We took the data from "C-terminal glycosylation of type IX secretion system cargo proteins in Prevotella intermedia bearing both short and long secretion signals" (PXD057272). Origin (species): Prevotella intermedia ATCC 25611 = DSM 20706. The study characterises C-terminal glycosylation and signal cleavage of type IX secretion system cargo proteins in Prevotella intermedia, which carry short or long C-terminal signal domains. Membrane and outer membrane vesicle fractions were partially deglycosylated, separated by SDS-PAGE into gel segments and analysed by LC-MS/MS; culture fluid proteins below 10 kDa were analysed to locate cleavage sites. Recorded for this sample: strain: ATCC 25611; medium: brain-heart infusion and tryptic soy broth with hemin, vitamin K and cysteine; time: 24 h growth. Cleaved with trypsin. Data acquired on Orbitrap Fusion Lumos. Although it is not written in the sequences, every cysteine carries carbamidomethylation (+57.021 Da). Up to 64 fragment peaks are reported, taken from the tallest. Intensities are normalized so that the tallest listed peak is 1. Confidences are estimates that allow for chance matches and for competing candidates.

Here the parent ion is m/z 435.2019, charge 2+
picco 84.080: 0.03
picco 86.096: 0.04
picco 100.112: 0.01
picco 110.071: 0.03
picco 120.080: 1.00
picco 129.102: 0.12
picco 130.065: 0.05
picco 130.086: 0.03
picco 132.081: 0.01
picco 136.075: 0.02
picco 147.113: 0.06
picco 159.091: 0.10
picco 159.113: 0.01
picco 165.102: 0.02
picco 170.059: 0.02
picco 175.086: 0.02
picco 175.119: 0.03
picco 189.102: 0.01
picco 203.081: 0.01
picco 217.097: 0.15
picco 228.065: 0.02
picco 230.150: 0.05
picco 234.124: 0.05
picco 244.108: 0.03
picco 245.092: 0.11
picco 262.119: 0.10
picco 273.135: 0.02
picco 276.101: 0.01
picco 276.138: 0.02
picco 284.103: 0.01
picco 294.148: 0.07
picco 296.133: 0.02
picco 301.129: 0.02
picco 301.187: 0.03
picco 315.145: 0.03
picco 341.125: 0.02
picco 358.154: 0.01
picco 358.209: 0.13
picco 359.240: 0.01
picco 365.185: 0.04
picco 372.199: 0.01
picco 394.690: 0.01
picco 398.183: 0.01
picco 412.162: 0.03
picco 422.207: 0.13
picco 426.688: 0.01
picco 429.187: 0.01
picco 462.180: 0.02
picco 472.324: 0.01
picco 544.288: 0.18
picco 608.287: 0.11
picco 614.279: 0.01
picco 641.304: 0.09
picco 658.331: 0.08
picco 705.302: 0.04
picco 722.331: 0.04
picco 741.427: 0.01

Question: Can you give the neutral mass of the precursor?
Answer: 868.389 Da, which is the difference m/z − 1.00728 multiplied by 2.

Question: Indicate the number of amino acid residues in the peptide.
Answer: 7 residues.

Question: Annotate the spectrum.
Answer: 120.080: Imm-F | 544.288: y_5-CH4SO | 422.207: y_4 | 358.209: y_4-CH4SO | 129.102: y_1-H2O | 608.287: y_5 | 245.092: b_2-NH3 | 159.091: Imm-W | 262.119: b_2 | 658.331: y_6-CH4SO | 294.148: y_2 | 147.113: y_1 | 230.150: y_2-CH4SO | 234.124: a_2 | 705.302: y_6-NH3 | 722.331: y_6 | 365.185: y_3 | 84.080: Imm-K-NH3 | 315.145: int. WGA | 244.108: b_2-H2O | 301.187: y_3-CH4SO | 130.086: y_1-NH3 | 296.133: y_5-NH3 2+ | 273.135: int. NW-CO | 276.138: y_2-H2O | 301.129: int. NW | 462.180: int. WGAM[+15.9949] | 358.154: int. NWG | 276.101: int. GAM[+15.9949] | 429.187: int. NWGA | 426.688: precursor-NH3 2+

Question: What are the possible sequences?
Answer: FNWGAM[+15.9949]K - 99%

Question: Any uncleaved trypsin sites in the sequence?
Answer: No missed cleavages.